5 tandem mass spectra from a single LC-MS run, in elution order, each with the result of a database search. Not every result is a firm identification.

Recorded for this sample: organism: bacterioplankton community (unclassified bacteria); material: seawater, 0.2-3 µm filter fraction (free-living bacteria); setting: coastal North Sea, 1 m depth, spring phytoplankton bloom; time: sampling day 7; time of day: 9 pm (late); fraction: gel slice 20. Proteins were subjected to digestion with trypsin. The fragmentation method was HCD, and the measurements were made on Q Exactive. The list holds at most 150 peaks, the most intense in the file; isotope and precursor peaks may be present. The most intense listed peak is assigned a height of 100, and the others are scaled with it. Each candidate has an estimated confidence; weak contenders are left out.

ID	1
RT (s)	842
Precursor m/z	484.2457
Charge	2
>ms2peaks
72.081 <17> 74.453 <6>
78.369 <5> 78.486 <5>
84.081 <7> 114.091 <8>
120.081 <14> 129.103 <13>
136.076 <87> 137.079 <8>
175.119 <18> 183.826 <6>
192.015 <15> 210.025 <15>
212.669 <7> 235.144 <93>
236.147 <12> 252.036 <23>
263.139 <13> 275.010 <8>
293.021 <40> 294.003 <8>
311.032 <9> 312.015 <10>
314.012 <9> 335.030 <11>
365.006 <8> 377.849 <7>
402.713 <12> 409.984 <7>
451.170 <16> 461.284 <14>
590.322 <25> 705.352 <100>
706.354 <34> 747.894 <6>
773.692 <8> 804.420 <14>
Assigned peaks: no assignments
Rank 1: no peptide assigned

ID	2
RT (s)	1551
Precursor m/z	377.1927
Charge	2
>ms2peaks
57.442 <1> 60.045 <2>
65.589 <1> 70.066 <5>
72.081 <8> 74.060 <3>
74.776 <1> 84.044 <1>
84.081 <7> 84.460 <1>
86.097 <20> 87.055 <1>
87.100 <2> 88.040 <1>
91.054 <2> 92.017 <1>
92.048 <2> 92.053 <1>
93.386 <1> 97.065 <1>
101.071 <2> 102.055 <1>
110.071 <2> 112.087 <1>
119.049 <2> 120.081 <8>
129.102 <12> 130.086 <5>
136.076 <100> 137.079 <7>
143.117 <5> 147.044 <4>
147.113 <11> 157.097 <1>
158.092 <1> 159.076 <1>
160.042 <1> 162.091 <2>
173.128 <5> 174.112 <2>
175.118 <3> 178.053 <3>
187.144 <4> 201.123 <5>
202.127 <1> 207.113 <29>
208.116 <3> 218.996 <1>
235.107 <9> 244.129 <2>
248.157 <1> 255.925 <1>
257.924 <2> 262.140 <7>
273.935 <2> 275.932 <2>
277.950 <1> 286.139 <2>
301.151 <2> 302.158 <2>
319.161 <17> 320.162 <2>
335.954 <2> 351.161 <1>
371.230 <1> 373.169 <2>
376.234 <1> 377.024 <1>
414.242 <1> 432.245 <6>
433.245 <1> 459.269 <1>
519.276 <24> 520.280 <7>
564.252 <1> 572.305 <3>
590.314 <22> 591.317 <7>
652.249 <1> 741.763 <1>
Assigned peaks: no assignments
Rank 1: not identified

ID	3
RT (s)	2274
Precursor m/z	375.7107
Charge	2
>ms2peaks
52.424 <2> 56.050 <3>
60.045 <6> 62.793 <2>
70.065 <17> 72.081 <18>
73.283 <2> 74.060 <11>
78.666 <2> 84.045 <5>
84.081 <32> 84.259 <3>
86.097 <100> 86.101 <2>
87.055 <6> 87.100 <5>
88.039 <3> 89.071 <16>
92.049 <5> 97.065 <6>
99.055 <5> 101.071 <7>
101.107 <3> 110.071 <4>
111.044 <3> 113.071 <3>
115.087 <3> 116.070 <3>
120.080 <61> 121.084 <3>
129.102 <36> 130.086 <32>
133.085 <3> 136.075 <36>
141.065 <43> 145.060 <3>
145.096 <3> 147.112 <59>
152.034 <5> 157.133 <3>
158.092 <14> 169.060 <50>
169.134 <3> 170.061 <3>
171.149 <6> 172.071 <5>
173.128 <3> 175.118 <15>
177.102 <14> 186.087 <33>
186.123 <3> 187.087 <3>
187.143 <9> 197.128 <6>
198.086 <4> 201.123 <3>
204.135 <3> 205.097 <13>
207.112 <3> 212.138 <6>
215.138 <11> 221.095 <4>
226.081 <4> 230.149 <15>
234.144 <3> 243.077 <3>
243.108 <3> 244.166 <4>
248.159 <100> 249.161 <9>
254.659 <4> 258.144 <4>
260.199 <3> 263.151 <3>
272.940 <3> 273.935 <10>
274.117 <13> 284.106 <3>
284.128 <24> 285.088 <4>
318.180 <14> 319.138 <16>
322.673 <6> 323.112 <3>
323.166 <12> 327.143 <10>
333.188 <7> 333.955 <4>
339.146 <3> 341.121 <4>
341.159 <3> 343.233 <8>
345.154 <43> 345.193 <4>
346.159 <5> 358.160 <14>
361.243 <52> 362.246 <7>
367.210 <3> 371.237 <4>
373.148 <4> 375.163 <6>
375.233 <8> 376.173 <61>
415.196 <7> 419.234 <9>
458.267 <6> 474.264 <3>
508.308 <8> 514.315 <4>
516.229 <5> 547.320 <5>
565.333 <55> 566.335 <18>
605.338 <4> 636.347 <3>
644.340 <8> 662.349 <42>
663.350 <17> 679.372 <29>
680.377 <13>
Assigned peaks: 74.060 imm. T, 84.081 imm. K-NH3, 86.097 imm. L/I, 87.055 imm. N, 87.100 imm. L/I+i, 101.107 imm. K, 120.080 imm. F, 121.084 imm. F+i, 129.102 y1-H2O, 130.086 y1-NH3, 147.112 y1, 158.092 a2, 169.060 b2-NH3, 172.071 int NG, 177.102 int GF-CO, 186.087 b2, 187.143 int TI-CO, 197.128 int TI-H2O, 205.097 int GF, 215.138 int TI, 226.081 b3-NH3, 243.108 b3, 254.659 y4^2, 260.199 y2, 319.138 int NGF, 343.233 y3-H2O, 361.243 y3, 362.246 y3+i, 373.148 b4-NH3, 508.308 y4, 547.320 y5-H2O, 565.333 y5, 566.335 y5+i, 662.349 y6-NH3, 663.350 y6-NH3+i, 679.372 y6, 680.377 y6+i
Rank 1: ANGFTIK [probable]

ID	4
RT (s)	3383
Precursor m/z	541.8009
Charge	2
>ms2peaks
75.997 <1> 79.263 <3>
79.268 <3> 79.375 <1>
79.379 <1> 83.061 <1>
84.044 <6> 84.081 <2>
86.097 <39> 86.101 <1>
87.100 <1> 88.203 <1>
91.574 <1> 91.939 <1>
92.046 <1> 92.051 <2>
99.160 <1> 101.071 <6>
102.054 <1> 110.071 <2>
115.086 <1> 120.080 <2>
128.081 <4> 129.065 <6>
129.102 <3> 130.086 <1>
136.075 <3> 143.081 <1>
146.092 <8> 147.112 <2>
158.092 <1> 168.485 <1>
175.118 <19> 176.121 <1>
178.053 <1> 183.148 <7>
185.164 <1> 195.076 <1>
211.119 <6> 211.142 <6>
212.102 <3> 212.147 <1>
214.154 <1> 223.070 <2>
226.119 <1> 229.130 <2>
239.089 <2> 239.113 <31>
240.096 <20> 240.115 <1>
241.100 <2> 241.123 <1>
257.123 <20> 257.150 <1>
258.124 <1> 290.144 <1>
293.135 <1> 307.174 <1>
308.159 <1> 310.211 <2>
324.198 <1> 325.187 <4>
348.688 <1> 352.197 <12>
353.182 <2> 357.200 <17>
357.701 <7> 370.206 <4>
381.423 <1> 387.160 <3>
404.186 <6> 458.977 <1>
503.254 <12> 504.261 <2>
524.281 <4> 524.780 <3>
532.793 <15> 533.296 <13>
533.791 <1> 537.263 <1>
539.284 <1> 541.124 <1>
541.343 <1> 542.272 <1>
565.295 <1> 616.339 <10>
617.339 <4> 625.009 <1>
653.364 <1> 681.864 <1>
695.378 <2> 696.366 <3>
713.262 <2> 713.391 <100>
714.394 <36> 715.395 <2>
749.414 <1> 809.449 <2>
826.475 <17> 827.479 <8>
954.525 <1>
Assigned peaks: 84.044 imm. Q-NH3, 86.097 imm. L/I, 87.100 imm. L/I+i, 101.071 a1, 158.092 y1-NH3, 175.118 y1, 176.121 y1+i, 183.148 int IP-CO, 211.142 int IP, 212.147 int IP+i, 229.130 a2, 239.113 b2-H2O, 240.096 b2-NH3, 240.115 b2-H2O+i, 241.100 b2-NH3+i, 257.123 b2, 258.124 b2+i, 290.144 y2, 310.211 int PLV, 348.688 y6-NH3^2, 352.197 b3-H2O, 353.182 b3-NH3, 357.200 y6^2, 357.701 y6^2+i, 370.206 b3, 387.160 y3-NH3, 404.186 y3, 503.254 y4, 504.261 y4+i, 532.793 parent-H2O^2, 533.296 parent-H2O^2+i, 539.284 int PLVND, 616.339 y5, 617.339 y5+i, 695.378 y6-H2O, 696.366 y6-NH3, 713.391 y6, 714.394 y6+i, 715.395 y6+2i, 809.449 y7-NH3, 826.475 y7, 827.479 y7+i, 954.525 y8
Rank 1: QQIPLVNDR [secure]

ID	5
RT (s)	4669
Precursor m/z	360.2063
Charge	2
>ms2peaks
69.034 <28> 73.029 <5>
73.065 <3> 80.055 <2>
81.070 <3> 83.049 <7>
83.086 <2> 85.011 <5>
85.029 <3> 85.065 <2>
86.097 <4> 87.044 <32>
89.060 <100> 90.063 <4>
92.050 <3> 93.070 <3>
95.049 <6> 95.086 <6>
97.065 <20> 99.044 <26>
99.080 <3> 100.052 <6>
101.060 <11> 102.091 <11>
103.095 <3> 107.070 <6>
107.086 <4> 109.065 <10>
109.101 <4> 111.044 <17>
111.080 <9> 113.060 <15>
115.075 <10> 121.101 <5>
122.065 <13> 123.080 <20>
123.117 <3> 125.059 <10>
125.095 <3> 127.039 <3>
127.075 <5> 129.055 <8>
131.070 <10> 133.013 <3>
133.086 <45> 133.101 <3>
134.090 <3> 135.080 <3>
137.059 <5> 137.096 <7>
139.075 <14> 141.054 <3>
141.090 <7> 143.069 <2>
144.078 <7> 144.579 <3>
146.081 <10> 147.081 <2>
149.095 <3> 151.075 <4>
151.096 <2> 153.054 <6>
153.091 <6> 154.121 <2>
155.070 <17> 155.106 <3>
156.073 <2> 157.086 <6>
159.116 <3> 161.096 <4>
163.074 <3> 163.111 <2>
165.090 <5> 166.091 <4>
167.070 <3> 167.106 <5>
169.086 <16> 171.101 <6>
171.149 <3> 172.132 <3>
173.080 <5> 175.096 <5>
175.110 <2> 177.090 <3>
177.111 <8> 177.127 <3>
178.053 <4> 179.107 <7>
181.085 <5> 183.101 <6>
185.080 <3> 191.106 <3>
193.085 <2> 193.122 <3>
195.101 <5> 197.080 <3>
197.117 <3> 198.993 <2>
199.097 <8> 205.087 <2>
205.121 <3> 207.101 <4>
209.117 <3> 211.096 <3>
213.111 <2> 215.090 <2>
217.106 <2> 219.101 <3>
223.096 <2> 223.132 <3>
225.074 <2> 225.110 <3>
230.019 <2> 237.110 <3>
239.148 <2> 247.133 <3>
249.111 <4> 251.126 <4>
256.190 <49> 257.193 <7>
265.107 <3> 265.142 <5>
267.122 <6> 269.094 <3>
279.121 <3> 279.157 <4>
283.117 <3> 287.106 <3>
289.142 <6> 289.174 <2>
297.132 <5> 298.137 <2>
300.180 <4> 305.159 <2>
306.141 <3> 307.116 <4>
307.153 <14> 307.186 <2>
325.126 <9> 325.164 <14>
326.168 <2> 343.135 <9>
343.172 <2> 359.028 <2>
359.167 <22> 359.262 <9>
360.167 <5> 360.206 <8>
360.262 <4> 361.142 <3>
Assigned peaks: no assignments
Rank 1: not identified